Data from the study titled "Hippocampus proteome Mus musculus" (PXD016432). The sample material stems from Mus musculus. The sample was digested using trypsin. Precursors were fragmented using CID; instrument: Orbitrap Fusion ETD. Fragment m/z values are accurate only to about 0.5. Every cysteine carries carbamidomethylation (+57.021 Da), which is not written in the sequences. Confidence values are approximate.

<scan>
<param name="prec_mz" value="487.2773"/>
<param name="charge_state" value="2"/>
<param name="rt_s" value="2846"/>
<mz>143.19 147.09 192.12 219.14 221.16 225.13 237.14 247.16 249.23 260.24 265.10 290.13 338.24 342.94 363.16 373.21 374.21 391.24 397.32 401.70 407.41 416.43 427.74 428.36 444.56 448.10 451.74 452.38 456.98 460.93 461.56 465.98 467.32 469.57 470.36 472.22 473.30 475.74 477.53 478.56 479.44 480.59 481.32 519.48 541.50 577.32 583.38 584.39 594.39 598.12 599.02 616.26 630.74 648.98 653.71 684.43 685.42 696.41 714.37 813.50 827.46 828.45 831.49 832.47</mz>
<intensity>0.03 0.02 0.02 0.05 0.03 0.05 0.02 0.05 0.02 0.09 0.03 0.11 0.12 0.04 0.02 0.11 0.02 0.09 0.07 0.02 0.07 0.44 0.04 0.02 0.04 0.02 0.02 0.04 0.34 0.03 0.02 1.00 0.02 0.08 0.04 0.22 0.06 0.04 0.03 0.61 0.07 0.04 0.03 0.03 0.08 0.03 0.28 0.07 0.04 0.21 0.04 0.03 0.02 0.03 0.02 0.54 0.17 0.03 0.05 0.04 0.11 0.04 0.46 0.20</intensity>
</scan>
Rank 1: (carb)-VFTVSHIK, probability 85%
Mods: carbamylation on the N-terminus
Formula: C45H72N12O12
Monoisotopic mass: 972.5393 Da
Matched intensity: 57%
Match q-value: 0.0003
Stretches of unproven order: V4-S5
Annotated peaks:
143.19: b1
147.09: y1
260.24: y2
290.13: b2
363.16: a3
373.21: b3-H2O
391.24: b3
397.32: y3
416.43: y7²⁺
467.32: y4-NH3
472.22: b4-H2O
473.30: b4-H2O 13C
478.56: parent-H2O²⁺
577.32: b5
583.38: y5
584.39: y5 13C
684.43: y6
685.42: y6 13C
696.41: b6-H2O
714.37: b6
813.50: y7-H2O
827.46: b7
828.45: b7 13C
831.49: y7
832.47: y7 13C